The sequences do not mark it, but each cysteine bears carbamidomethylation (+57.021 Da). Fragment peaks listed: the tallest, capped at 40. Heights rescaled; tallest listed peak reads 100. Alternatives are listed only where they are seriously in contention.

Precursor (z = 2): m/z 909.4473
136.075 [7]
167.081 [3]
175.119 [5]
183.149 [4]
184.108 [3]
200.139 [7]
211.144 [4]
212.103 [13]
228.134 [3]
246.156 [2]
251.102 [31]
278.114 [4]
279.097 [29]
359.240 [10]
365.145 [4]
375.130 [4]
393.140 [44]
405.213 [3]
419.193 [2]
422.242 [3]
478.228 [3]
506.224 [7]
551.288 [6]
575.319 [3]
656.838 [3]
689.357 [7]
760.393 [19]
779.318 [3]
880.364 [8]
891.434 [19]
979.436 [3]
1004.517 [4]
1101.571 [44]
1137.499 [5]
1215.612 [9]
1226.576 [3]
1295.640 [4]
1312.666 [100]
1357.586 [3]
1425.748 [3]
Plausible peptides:
1. DYNLPNPLMANTDLAR 99%
Mods: none
Molecular formula: C78H124N22O26S
Calculated mass: 1816.8778 Da
Error: +1.2 ppm
Matched intensity: 93%
Backbone bonds with an ion: 13 of 15
Organism: Aedes aegypti
Precursor neutral mass: 1816.880 Da
Residues whose order the peaks leave open: D1-Y2, T12-D13
Ions assigned: 175.12 is y(1); 246.16 is y(2); 359.24 is y(3); 575.32 is y(5); 689.36 is y(6); 760.39 is y(7); 891.43 is y(8); 1004.52 is y(9); 1101.57 is y(10); 551.29 is y(10)^2; 1215.61 is y(11); 1312.67 is y(12); 656.84 is y(12)^2; 1425.75 is y(13); 279.10 is b(2); 393.14 is b(3); 506.22 is b(4); 1295.64 is y(12)-NH3; 375.13 is b(3)-H2O; 251.10 is a(2); 365.15 is a(3); 478.23 is a(4); 183.15 is int. LP-CO; 184.11 is int. PN-CO; 200.14 is int. NL-CO; 211.14 is int. LP; 212.10 is int. PN; 228.13 is int. NL; 278.11 is int. YN; 422.24 is int. LPNP; 136.08 is immonium Y

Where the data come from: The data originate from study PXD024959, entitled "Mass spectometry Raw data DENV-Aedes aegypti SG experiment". The study covers Aedes aegypti and Dengue virus. Proteins were cut into peptides with trypsin.